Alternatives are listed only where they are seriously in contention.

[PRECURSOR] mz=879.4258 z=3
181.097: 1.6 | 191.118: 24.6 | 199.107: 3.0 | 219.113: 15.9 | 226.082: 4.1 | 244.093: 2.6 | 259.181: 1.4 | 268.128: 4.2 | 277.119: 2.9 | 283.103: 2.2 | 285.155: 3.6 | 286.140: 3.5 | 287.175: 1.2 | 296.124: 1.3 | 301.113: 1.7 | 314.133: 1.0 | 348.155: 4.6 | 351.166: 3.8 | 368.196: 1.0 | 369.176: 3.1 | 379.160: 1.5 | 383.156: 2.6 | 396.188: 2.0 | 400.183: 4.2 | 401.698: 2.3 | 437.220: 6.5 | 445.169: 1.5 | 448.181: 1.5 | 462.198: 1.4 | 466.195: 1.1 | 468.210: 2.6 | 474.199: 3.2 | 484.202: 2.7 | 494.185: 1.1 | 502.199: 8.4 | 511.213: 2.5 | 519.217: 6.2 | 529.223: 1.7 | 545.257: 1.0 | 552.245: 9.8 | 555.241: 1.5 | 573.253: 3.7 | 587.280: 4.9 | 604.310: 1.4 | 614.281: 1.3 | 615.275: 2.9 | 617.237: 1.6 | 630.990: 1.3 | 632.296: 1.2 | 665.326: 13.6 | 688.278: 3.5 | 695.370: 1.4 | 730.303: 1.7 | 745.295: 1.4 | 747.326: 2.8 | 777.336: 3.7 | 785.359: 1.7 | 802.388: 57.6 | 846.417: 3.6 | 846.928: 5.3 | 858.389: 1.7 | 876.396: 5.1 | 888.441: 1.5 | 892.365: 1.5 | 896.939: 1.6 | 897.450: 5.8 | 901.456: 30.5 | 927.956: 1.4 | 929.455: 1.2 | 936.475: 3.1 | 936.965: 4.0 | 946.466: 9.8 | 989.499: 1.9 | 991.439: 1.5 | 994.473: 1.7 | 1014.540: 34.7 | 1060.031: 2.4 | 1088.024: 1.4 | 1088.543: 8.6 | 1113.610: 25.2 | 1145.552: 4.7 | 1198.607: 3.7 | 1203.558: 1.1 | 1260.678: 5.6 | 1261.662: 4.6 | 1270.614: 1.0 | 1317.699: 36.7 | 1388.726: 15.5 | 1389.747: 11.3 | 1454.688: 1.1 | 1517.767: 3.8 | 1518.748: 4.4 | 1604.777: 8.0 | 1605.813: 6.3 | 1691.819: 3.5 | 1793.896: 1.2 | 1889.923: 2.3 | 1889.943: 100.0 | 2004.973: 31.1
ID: AFENGLDPTSSEAGFVLVHIDM[Dioxidation]VR (fairly confident, 85%)
Modified residues: dioxidation on M22
Formula: C115H178N30O39S
Intensity explained: 76%
Backbone bonds with an ion: 19 of 23
Protein match: Indoleamine 2,3-dioxygenase (SMACR_08377, A0A8S8ZL20)
Residues: 169-192
Species: Sordaria macrospora
Marked peaks: 181.097: int PT-H2O, 191.118: a2, 199.107: int PT, 219.113: b2, 226.082: int EN-H2O, 244.093: int EN, 277.119: int FE, 283.103: int ENG-H2O, 285.155: int NGL, 286.140: int GLD, 296.124: int DPT-H2O, 301.113: int ENG, 314.133: int DPT, 348.155: b3, 400.183: int NGLD, 401.698: y6++, 437.220: y3, 445.169: b4-NH3, 448.181: int FENG, 462.198: b4, 502.199: b5-NH3, 519.217: b5, 552.245: y4, 573.253: int PTSSEA, 604.310: a6, 615.275: b6-NH3, 632.296: b6, 665.326: y5, 730.303: b7-NH3, 747.326: b7, 785.359: y6-NH3, 802.388: y6, 846.417: y15++, 888.441: y16-NH3++, 896.939: y16++, 901.456: y7, 936.475: y17-H2O++, 936.965: y17-NH3++, 994.473: y18-NH3++, 1014.540: y8, 1113.610: y9, 1260.678: y10, 1317.699: y11, 1388.726: y12, 1517.767: y13, 1889.943: y17, 2004.973: y18

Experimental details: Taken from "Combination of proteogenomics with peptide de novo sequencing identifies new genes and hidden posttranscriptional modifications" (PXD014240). Taxonomy: Sordaria macrospora. Sample details: strain: R19027 (wild type); genotype: wild type; genome: PRJNA391581; material: mycelium; time: 7 days; medium: BMM liquid medium; method: trypsin digestion, pH 8. Peptides were generated by digestion with trypsin.